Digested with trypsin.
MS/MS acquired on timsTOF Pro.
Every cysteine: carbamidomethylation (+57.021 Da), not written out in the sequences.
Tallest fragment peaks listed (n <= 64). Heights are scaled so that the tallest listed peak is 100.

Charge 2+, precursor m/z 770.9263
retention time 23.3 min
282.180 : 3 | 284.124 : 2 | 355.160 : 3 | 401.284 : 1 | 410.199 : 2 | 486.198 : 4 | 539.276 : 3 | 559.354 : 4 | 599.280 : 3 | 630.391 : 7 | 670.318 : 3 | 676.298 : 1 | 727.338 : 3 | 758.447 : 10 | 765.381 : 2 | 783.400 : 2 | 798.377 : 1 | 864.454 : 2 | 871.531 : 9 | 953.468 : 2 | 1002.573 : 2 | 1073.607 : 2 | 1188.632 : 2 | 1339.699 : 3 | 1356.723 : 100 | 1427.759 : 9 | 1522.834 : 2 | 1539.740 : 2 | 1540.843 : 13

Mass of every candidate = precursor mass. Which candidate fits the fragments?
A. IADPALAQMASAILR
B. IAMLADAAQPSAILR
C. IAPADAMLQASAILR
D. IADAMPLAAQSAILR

C, which is IAPADAMLQASAILR. The counts of b and y ions that match are 6 for A, 4 for B, 14 for C and 7 for D.

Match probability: 99%
Ion assignments: 401.284 = y3; 559.354 = y5; 630.391 = y6; 758.447 = y7; 871.531 = y8; 1002.573 = y9; 1073.607 = y10; 1188.632 = y11; 1356.723 = y13; 1427.759 = y14; 282.180 = b3; 539.276 = b6; 670.318 = b7; 783.400 = b8; 1339.699 = y13-NH3; 1540.843 = parent; 284.124 = int. PAD; 355.160 = int. APAD; 486.198 = int. PADAM; 599.280 = int. PADAML